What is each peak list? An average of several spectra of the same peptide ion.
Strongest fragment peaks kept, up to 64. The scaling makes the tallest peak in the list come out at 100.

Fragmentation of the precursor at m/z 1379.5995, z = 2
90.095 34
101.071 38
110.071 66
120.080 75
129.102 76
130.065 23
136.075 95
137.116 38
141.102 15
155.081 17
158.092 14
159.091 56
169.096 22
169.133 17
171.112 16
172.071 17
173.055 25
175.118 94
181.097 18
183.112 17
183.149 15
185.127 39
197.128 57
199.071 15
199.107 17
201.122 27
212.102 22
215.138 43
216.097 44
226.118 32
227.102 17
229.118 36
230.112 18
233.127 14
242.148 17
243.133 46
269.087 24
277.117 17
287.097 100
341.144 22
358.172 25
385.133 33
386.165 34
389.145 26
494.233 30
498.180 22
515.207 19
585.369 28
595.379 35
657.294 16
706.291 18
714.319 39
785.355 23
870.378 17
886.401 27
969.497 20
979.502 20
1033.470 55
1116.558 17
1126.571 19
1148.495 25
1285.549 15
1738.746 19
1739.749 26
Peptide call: DGNVEFAWTPNQNHDFTAGYGFDR
Reliability: 99%
Modifications: none | Intensity explained: 58% | Bond coverage: 14 of 23 | Source protein: Colicin I receptor (cirA, P17315) | Residues: 236-259 | Species: Escherichia coli | Stretches of unproven order: D1-G2, F6-T9, P10-N13, G21-D23
What each peak is: 101.071 = imm Q | 110.071 = imm H | 120.080 = imm F | 136.075 = imm Y | 158.092 = y1-NH3+ | 159.091 = imm W | 171.112 = internal-TP-CO | 172.071 = internal-GN | 173.055 = b2+ | 175.118 = y1+ | 181.097 = internal-TP-H2O | 199.107 = internal-TP | 201.122 = internal-VE-CO | 212.102 = internal-PN | 229.118 = internal-VE | 230.112 = internal-TAG | 269.087 = b3-H2O+ | 277.117 = internal-EF | 287.097 = b3+ | 358.172 = a4+ | 386.165 = b4+ | 494.233 = y4+ | 498.180 = b5-NH3+ | 515.207 = b5+ | 657.294 = y5+ | 706.291 = internal-PNQNHD | 714.319 = y6+ | 785.355 = y7+ | 886.401 = y8+ | 1033.470 = y9+ | 1148.495 = y10+ | 1285.549 = y11+ | 1738.746 = y15+ | 1739.749 = y15+ isotope

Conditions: Sample species: Escherichia coli. Fragmentation: HCD.